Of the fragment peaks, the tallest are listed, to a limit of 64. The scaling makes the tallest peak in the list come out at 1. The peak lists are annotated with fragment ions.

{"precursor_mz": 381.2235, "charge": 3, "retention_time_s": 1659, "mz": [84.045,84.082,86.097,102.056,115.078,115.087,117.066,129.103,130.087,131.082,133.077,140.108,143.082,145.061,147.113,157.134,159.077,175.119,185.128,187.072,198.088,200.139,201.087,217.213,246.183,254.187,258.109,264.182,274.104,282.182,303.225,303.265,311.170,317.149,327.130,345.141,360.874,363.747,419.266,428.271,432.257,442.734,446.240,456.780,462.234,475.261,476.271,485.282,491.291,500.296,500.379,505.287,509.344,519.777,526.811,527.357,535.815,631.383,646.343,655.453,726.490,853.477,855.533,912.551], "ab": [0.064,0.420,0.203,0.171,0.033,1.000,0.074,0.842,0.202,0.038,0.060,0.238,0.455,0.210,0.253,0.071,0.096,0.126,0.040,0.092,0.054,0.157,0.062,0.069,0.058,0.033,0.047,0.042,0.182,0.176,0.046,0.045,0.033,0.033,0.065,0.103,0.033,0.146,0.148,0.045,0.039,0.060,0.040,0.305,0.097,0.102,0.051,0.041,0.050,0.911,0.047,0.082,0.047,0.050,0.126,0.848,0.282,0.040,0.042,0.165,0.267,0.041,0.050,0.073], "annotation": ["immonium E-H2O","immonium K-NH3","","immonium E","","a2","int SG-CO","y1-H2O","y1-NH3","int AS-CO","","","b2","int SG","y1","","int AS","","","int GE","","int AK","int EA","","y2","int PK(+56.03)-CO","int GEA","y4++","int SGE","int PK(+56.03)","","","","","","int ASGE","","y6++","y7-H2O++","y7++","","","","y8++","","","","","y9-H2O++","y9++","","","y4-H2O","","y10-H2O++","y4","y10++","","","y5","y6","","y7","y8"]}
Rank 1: AASGEAKPK(+56.03)VK
Reliability: 85%
Alternative assignments: -
Modified residues: propionylation on K9; Formula: C50H88N14O16; Mass error: -1.4 ppm; Share of listed intensity explained: 81%; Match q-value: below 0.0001; Order not fixed by the main ion series: P8-K9

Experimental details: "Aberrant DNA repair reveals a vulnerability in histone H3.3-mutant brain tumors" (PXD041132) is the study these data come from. Organism: Homo sapiens. enzyme=trypsin. Note that the data were acquired on Q Exactive HF with HCD fragmentation.